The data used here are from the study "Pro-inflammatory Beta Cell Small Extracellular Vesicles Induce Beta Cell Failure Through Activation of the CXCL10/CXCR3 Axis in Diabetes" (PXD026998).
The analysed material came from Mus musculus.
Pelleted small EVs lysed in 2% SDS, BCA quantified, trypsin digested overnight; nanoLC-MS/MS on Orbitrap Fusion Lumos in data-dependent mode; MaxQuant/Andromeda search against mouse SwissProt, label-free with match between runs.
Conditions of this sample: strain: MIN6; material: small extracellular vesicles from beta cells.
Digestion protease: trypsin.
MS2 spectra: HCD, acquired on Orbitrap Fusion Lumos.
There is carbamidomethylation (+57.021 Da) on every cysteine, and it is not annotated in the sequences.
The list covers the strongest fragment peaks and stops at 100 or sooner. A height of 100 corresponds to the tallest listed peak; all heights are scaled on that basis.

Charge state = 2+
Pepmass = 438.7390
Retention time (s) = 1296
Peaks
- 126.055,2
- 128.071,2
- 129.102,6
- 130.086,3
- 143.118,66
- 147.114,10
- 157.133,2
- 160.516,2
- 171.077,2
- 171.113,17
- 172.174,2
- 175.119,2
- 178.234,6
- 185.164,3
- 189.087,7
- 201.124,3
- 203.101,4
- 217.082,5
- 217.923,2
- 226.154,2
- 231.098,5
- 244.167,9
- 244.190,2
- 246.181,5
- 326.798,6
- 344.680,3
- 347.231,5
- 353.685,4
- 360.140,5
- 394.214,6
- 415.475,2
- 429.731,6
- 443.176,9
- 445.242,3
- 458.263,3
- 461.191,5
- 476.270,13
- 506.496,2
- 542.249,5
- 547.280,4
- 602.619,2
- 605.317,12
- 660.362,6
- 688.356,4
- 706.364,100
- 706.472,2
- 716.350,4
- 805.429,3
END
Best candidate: AVTEETVK, probability 99%
Formula: C37H65N9O15
Mass error: +3.9 ppm
Bond coverage: 7 of 7
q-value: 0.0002
From protein: Tryptophan--tRNA ligase, cytoplasmic (Wars1, P32921)
Protein's organism: Mus musculus
Measured neutral mass: 875.463 Da
Fragment annotation: 129.102 y1-H2O; 130.086 y1-NH3; 143.118 a2; 147.114 y1; 171.113 b2; 201.124 internal-VT; 203.101 internal-TE-CO; 231.098 internal-TE; 244.167 a3; 246.181 y2; 344.680 y6-H2O²⁺; 347.231 y3; 353.685 y6²⁺; 360.140 internal-TEE; 394.214 y7-H2O²⁺; 429.731 precursor-H2O²⁺; 458.263 y4-H2O; 461.191 internal-TEET; 476.270 y4; 605.317 y5; 688.356 y6-H2O; 706.364 y6; 805.429 y7